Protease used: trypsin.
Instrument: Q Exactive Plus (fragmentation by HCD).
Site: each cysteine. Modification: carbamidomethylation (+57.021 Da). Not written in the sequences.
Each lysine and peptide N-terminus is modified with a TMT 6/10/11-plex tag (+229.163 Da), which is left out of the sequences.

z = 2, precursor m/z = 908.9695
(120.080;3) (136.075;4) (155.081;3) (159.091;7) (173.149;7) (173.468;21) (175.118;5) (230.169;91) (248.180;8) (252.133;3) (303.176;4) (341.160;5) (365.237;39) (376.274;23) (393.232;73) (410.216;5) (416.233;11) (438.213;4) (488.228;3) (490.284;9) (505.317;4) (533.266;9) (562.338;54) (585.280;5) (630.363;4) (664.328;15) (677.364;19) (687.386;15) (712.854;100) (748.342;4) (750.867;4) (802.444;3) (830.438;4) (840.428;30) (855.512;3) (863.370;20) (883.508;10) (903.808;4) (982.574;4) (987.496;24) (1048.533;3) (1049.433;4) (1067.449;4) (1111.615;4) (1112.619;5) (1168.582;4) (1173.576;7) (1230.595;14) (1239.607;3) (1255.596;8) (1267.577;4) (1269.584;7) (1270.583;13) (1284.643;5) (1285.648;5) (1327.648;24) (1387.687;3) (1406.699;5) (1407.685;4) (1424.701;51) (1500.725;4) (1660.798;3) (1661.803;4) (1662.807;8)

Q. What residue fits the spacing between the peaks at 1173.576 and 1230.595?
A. The residue matching the gap of 57.019 is glycine (G), residue mass 57.021.

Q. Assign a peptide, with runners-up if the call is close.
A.
  YPPGWFYDGEK, probability 99%

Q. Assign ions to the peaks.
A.
- imm F, 120.080
- imm Y, 136.075
- internal PG, 155.081
- imm W, 159.091
- tag ion, 230.169
- internal PPG, 252.133
- internal PGW, 341.160
- a(1), 365.237
- y(1), 376.274
- b(1), 393.232
- internal PPGW, 438.213
- internal PGWF, 488.228
- b(2), 490.284
- y(2), 505.317
- y(3), 562.338
- internal PPGWF, 585.280
- y(9)++, 664.328
- y(4), 677.364
- y(10)++, 712.854
- internal PPGWFY, 748.342
- a(5), 802.444
- b(5), 830.438
- y(5), 840.428
- y(6), 987.496
- y(7), 1173.576
- y(8), 1230.595
- b(8), 1255.596
- y(9), 1327.648
- y(10)-H2O, 1406.699
- y(10)-NH3, 1407.685
- y(10), 1424.701

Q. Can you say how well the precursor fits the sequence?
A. By calculation the m/z is 908.9692, which means an error of +0.4 ppm.

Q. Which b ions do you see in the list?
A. b1, b2, b5 and b8.

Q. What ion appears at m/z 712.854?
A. m/z 712.854 is due to y(10)++, that is, the last 10 residues (PPGWFYDGEK), charge 2+.

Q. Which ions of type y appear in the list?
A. y1, y2, y3, y4, y5, y6, y7, y8, y9 and y10.